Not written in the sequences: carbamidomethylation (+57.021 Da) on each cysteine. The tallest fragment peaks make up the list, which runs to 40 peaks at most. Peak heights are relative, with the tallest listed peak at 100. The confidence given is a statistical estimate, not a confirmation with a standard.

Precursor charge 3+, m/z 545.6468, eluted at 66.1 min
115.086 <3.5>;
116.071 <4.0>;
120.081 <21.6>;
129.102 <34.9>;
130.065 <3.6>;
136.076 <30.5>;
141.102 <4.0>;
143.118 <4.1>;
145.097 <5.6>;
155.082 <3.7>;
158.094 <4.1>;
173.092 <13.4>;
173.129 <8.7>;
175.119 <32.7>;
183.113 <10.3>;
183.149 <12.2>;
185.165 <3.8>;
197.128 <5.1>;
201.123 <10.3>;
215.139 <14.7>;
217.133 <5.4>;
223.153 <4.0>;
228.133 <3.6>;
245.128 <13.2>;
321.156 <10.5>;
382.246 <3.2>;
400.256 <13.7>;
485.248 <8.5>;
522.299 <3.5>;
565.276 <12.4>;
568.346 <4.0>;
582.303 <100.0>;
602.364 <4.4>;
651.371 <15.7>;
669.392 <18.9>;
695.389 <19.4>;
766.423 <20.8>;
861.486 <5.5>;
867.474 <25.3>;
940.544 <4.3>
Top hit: GTKIPATVTALPFYR
Match confidence: confident, 99%
Mods: none; Precursor mass error: -0.4 ppm; Cleavages seen: 9 of 14; Precursor neutral mass: 1633.919 Da; Stretches of unproven order: G1-I4, P5-A6, F13-Y14
Ion assignments: imm(F) (120.081) | imm(Y) (136.076) | int. AT-CO (145.097) | int. AT-H2O (155.082) | y1-NH3 (158.094) | int. AT (173.092) | int. TV-CO (173.129) | y1 (175.119) | int. TV-H2O (183.113) | int. TV (201.123) | int. PF-CO (217.133) | int. PF (245.128) | y2-NH3 (321.156) | b4-H2O (382.246) | b4 (400.256) | y3 (485.248) | y4-NH3 (565.276) | b6 (568.346) | y4 (582.303) | b7 (669.392) | y5 (695.389) | y6 (766.423) | y7 (867.474) | b10 (940.544)

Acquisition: The origin of the sample is Microbacterium sp. The sample: strain: HG3. Digested with trypsin. Measurements were performed with Q Exactive HF as the instrument.